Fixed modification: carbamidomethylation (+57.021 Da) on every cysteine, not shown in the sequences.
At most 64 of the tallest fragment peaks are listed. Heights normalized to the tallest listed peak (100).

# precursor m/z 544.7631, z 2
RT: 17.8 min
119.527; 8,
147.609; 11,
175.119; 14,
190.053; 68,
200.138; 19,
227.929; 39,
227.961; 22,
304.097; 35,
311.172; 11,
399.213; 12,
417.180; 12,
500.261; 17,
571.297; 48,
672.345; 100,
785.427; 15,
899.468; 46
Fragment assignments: 175.12 y1, 399.21 y3, 500.26 y4, 571.30 y5, 672.35 y6, 785.43 y7, 899.47 y8, 190.05 b1, 304.10 b2, 417.18 b3
First choice: [+42.0106]-M[+15.9949]NLTATSHR (prob. 99%)
Modified residues: acetylation on the N-terminus and oxidation on M1
Chemical formula: C43H73N15O16S
Theoretical neutral mass: 1087.5080 Da
Intensity explained: 77%
Backbone bonds with an ion: 7 of 8
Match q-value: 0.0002
Order not fixed by the main ion series: S7-H8

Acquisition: The study covers Mus musculus and Heterocephalus glaber. Sample details: extract: in-gel tryptic digest. Cleaved with trypsin. The measurements used Orbitrap Exploris 480 as the mass spectrometer and HCD for fragmentation.